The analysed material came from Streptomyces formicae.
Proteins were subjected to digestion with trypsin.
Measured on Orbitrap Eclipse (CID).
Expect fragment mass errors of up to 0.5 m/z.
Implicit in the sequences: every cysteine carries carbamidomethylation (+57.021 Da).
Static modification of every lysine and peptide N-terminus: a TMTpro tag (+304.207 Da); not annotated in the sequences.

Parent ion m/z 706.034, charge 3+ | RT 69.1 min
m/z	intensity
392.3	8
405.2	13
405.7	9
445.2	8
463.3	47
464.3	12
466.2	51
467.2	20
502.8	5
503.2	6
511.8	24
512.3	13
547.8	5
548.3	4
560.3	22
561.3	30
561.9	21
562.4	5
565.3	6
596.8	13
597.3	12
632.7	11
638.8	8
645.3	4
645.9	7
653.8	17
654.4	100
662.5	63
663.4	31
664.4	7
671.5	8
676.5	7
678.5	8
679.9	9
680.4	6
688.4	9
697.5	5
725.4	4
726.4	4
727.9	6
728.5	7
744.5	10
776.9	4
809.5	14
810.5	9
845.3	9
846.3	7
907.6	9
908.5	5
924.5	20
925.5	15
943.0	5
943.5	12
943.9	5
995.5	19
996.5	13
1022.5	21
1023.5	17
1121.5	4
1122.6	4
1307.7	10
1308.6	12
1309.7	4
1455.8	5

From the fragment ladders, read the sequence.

For precursor m/z 706.034 and charge 3+: neutral mass 2115.080 Da.

Here is the y series, read from the C-terminus and starting from water plus a proton (19.018):
y 466.2: +447.2 = a gap, not read here
y 565.3: +99.1 = V
y 662.5: +97.2 = P
y 809.5: +147.0 = F
y 924.5: +115.0 = D
y 995.5: +71.0 = A
Remaining mass between the last y ion and MH+: 1120.6 = a gap, not read here

Starting from a proton (1.007), the b series reads from the N-terminus:
b1 392.3: +391.3 = S with the terminal +304.21
b2 463.3: +71.0 = A
b3 560.3: +97.0 = P
b5 744.5: +184.2 = a gap that may be A + L/I, or P + S (this step gives no order)
b6 907.6: +163.1 = Y
b7 1022.5: +114.9 = D
b8 1121.5: +99.0 = V
b 1307.7: +186.2 = a gap that may be W, or A + D, or E + G, or S + V (this step gives no order)

Reading, N- to C-terminus: SAP<gap 184.2>YDVADFPV<gap 447.2> (unresolved stretches are given as masses).

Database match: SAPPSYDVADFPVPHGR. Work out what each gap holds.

- PS: calculated 184.085, observed 184.2
- PHGR: calculated 447.234, observed 447.2
Total: 2115.071 Da calculated, 2115.080 Da from the precursor.

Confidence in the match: high, 99%
Ions assigned: b1 at 392.3; y7^2 at 405.2; b2 at 463.3; b2 13C at 464.3; y4 at 466.2; y4 13C at 467.2; b7^2 at 511.8; y10^2 at 547.8; b3 at 560.3; b8^2 at 561.3; y5 at 565.3; b10^2 at 654.4; y6 at 662.5; y6 13C at 663.4; b11^2 at 727.9; b5 at 744.5; y7 at 809.5; b6 at 907.6; b6 13C at 908.5; y8 at 924.5; y8 13C at 925.5; b15^2 at 943.0; y9 at 995.5; y9 13C at 996.5; b7 at 1022.5; b7 13C at 1023.5; b8 at 1121.5; b10 at 1307.7